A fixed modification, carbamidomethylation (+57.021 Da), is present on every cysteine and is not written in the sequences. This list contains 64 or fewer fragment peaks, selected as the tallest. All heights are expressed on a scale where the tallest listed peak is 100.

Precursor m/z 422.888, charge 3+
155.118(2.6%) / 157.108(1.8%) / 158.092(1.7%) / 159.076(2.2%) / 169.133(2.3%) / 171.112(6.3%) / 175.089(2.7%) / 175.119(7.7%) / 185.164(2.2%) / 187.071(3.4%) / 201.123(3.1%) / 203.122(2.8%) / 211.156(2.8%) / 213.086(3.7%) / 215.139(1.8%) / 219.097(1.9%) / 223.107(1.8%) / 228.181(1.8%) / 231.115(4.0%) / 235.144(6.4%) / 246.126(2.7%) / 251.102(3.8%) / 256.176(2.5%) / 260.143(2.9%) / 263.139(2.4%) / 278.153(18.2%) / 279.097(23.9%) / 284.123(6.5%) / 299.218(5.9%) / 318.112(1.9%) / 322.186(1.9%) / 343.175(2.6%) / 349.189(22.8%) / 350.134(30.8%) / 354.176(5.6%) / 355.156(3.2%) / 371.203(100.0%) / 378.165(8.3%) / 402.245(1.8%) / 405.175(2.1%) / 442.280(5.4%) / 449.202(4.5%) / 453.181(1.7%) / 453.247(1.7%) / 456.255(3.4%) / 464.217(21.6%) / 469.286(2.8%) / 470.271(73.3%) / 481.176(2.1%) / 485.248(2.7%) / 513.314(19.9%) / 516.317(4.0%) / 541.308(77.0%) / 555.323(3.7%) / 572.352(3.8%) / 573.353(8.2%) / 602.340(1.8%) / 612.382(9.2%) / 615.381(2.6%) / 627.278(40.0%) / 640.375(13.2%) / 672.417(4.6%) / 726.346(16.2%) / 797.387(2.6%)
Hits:
1) RVDVAVYDAMK - confident
Modifications: none
Formula: C55H91N15O17S
Calculated mass: 1265.6438 Da
Explained intensity: 82%
Bond coverage: 8 of 10
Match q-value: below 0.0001
Protein match: Sugar ABC transporter, periplasmic sugar-binding protein (SPO0379, Q5LXG2)
Position in protein: 255-265
Species: Ruegeria pomeroyi
Observed mass: 1265.642 Da
Fragment assignments: 159.076 [internal-DA-CO] | 171.112 [internal-VA] | 187.071 [internal-DA] | 228.181 [a2] | 235.144 [internal-VY-CO] | 251.102 [internal-YD-CO] | 256.176 [b2] | 260.143 [y2-H2O] | 263.139 [internal-VY] | 278.153 [y2] | 279.097 [internal-YD] | 318.112 [internal-DAM] | 349.189 [y3] | 350.134 [internal-YDA] | 354.176 [b3-NH3] | 371.203 [b3] | 378.165 [internal-VYD] | 449.202 [internal-AVYD] | 453.247 [b4-NH3] | 464.217 [y4] | 470.271 [b4] | 481.176 [internal-YDAM] | 513.314 [a5] | 541.308 [b5] | 612.382 [a6] | 627.278 [y5] | 640.375 [b6] | 726.346 [y6] | 797.387 [y7]

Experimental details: Species listed for the study: Alteromonas macleodii and Ruegeria pomeroyi DSS-3. Proteins were subjected to digestion with trypsin. Acquisition instrument: Orbitrap Fusion.